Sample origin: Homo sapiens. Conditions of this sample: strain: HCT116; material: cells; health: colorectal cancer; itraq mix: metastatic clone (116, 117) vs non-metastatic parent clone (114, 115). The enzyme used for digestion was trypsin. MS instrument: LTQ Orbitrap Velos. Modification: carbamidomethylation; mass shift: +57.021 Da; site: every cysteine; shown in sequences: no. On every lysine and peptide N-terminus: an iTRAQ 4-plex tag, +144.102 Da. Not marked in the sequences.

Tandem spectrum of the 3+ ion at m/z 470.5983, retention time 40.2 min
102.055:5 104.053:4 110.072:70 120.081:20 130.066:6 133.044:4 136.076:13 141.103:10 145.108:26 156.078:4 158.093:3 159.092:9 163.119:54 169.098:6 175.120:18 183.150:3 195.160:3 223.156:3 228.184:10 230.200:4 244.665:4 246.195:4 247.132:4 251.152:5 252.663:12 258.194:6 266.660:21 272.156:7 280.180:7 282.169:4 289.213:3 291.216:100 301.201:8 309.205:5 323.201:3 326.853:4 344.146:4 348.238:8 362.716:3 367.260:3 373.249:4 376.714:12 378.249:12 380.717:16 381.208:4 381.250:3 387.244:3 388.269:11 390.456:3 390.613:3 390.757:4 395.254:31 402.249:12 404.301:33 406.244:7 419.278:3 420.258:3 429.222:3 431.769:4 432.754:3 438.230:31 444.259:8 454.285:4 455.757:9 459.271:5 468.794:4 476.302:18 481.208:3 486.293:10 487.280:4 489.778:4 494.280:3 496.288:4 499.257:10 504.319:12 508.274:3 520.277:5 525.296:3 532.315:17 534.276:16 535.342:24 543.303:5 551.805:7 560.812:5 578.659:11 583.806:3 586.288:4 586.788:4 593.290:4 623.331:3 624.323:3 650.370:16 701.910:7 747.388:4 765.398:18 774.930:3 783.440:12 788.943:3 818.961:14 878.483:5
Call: IHHLDDMLK
Reliability: very high
Not ruled out: none
Modifications: only the fixed ones | Elemental formula: C57[13C]6H104N16[15N]2O16S | Monoisotopic mass: 1408.7740 Da | Mass error: -0.7 ppm | Share of listed intensity explained: 47% | Bond coverage: 8 of 8 | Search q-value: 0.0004 | Measured neutral mass: 1408.773 Da
Identified fragments: imm. M (104.053); imm. H (110.072); tag ion (145.108); internal-HL-CO (223.156); a1+ (230.200); internal-HL (251.152); b1+ (258.194); b3++ (266.660); y1+ (291.216); b4++ (323.201); internal-LDD (344.146); a2+ (367.260); b5++ (380.717); b2+ (395.254); y2+ (404.301); b6-H2O++ (429.222); b6++ (438.230); internal-HLDD (481.208); a3+ (504.319); y7++ (508.274); b3+ (532.315); y3+ (535.342); y4+ (650.370); y5-H2O+ (747.388); y5+ (765.398); y6+ (878.483)